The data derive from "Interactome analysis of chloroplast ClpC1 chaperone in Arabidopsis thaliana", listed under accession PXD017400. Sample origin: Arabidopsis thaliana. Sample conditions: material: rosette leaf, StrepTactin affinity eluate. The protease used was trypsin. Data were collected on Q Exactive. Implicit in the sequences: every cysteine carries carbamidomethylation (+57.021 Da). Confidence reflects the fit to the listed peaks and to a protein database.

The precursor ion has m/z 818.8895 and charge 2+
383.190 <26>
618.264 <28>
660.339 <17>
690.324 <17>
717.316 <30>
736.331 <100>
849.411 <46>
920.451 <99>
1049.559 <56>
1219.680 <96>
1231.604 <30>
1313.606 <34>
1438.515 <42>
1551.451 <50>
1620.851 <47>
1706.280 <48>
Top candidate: [Gln->pyro-Glu]-QFFPDVAIGYEDPR, 0.90
Modifications: cyclisation to pyroglutamate on the N-terminus | Chemical formula: C77H105N17O23 | Monoisotopic mass: 1635.7569 Da | Cleavages seen: 5 of 13 | Neutral mass: 1635.764 Da | Residues the ladder does not order: Q1-F3, P4-D5, G9-R14
Matched peaks:
  736.331 y6
  849.411 y7
  920.451 y8
  1231.604 y11
  618.264 b5
  717.316 b6